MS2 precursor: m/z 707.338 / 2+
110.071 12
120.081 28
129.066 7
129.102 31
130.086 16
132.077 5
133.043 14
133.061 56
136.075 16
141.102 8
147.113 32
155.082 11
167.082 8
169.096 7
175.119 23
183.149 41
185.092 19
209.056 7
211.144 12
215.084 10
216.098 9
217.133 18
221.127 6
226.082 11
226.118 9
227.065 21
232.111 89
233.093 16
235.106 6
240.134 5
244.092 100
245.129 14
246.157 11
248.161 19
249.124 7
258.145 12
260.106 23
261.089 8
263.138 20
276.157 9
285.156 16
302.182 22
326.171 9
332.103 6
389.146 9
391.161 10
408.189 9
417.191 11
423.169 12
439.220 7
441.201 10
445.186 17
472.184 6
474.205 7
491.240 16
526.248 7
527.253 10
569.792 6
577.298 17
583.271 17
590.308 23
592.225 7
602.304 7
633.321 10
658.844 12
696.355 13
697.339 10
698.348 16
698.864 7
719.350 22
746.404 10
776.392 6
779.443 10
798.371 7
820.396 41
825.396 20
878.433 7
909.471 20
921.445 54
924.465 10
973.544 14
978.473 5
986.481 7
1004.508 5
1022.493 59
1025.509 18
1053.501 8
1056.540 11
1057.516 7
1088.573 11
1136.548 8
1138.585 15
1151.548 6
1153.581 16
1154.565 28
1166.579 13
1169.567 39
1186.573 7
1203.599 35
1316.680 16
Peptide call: C(cam)VETVELGSYEK (0.90)
Modified residues: carbamidomethylation on C1
Elemental formula: C60H96N14O23S
Monoisotopic mass: 1412.6493 Da
Explained intensity: 23%
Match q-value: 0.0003
Protein: Pleckstrin homology domain-containing family O member 2 (Plekho2, Q8K124)
Residues: 59-70
Observed mass: 1412.661 Da
Assigned peaks:
  147.11 y1
  276.16 y2
  439.22 y3
  526.25 y4
  583.27 y5
  696.36 y6
  825.40 y7
  924.47 y8
  1025.51 y9
  1154.57 y10
  260.11 b2
  389.15 b3
  129.10 y1-H2O
  130.09 y1-NH3
  258.15 y2-H2O
  1136.55 y10-H2O
  472.18 b4-H2O
  133.04 a1
  232.11 a2
  136.08 imm(Y)
Apparently also in the isolation window: EMPFYINKDEK, charge 2, m/z 707.34; its peaks: b2 261.09, y5 633.32, y6 746.40, y7 909.47, y8 1056.54, y9 1153.58

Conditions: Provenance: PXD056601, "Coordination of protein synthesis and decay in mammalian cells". The sample analysed here came from Mus musculus. Protease used: trypsin. The mass spectrometer used was Orbitrap Exploris 480, with HCD as the fragmentation method.